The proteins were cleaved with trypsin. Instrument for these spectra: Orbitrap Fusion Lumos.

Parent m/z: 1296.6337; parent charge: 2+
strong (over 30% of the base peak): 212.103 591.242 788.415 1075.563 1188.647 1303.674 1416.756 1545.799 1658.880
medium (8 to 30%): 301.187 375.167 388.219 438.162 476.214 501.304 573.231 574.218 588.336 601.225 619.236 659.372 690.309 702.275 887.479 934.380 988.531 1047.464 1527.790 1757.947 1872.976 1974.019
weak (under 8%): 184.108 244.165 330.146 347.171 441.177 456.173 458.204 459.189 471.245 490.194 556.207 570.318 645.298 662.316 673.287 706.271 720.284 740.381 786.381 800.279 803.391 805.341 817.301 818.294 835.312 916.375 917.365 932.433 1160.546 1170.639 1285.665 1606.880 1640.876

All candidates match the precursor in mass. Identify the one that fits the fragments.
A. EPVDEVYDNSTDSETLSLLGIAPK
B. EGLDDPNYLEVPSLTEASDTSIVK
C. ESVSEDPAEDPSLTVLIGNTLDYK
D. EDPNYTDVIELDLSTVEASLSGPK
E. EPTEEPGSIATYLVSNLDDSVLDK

Option D.

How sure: 99%
Assigned peaks: 1545.799 [y15]; 1658.880 [y16]; 1303.674 [y13]; 1416.756 [y14]; 1188.647 [y12]; 1075.563 [y11]; 591.242 [a5]; 212.103 [int. PN]; 788.415 [y8]; 1974.019 [y19]; 659.372 [y7]; 1872.976 [y18]; 588.336 [y6]; 988.531 [y10]; 1757.947 [y17]; 388.219 [y4]; 934.380 [b8]; 375.167 [int. PNY]; 601.225 [b5-H2O]; 887.479 [y9]; 1527.790 [y15-H2O]; 690.309 [int. PNYTDV]; 619.236 [b5]; 501.304 [y5]; 438.162 [b4-H2O]; 301.187 [y3]; 476.214 [int. PNYT]; 702.275 [b6-H2O]; 1047.464 [b9]; 1640.876 [y16-H2O]; 835.312 [b7]; 244.165 [y2]; 817.301 [b7-H2O]; 720.284 [b6]; 456.173 [b4]; 916.375 [b8-H2O]; 184.108 [int. PN-CO]; 471.245 [int. IELD]; 490.194 [int. DPNY]; 1170.639 [y12-H2O]; 1285.665 [y13-H2O]